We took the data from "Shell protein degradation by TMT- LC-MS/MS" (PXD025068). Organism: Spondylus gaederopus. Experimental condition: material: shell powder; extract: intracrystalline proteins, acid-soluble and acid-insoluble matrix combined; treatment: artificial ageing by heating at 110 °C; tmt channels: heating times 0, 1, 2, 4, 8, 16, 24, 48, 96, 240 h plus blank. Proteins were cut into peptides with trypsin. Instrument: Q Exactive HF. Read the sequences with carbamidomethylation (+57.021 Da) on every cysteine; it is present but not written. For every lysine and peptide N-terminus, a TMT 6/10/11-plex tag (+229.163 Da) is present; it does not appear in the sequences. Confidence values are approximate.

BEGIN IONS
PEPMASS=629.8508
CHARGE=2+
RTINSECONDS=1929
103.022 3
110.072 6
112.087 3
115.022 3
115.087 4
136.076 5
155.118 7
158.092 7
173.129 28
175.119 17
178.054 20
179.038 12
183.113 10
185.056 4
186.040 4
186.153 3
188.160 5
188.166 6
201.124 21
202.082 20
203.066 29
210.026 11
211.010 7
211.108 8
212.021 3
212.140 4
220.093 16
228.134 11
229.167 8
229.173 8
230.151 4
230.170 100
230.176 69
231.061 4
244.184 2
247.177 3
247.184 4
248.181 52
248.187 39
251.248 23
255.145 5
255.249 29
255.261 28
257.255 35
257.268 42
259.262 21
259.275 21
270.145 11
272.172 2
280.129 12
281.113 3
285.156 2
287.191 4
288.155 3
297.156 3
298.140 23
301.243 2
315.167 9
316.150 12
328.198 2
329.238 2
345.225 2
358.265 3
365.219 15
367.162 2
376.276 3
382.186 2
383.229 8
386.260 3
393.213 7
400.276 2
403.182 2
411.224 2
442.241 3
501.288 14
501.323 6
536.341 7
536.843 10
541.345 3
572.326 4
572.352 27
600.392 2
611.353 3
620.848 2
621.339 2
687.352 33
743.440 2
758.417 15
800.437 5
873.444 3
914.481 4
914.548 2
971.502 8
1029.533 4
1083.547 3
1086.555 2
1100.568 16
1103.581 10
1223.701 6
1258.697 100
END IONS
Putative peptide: GVDADINGLR [90%]
Precursor error: -0.8 ppm
Measured neutral mass: 1257.687 Da
Order taken from the database: none
Ions assigned:
112.09	imm(R-NH3)
158.09	y1-NH3
175.12	y1
230.17	tag ion
287.19	b1
328.20	y3-NH3
345.23	y3
358.27	a2
386.26	b2
442.24	y4-NH3
501.29	b3
572.33	b4
572.35	y5
620.85	precursor-H2O++
621.34	precursor-NH3++
687.35	b5
758.42	y7
800.44	b6
873.44	y8
914.48	b7
971.50	b8
1258.70	precursor